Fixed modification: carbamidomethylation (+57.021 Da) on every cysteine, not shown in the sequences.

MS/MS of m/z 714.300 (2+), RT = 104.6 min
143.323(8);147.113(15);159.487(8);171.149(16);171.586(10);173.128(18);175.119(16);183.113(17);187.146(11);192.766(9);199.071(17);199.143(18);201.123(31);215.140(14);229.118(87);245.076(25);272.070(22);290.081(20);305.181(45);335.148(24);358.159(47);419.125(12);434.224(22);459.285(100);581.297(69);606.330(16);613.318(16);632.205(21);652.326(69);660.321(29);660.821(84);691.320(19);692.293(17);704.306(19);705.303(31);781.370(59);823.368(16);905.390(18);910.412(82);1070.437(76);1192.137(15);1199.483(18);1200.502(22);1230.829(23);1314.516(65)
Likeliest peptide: LDECEEAFQ[Deamidated]GTK
Reliability: very high
Modifications: deamidation on Q9 | Formula: C59H90N14O25S | Intensity explained: 57% | Backbone bonds with an ion: 10 of 11 | Protein: Proteasome activator complex subunit 3 (PSME3, P61289) | Protein positions: 89-100 | Organism: Homo sapiens
Peak assignments:
147.113	y1
201.123	a2
229.118	b2
245.076	internal-DE
272.070	internal-EC-H2O
290.081	internal-EC
305.181	y3
358.159	b3
419.125	internal-ECE
434.224	y4
581.297	y5
652.326	y6
705.303	parent-H2O++
781.370	y7
910.412	y8
1070.437	y9
1199.483	y10
1314.516	y11

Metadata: The specimen is from Homo sapiens. The sample: strain: U2OS; material: whole cell lysate; method: SILAC (light vs heavy arginine), Q Exactive Top10 DDA. Protease used: trypsin. The spectra were recorded with HCD fragmentation.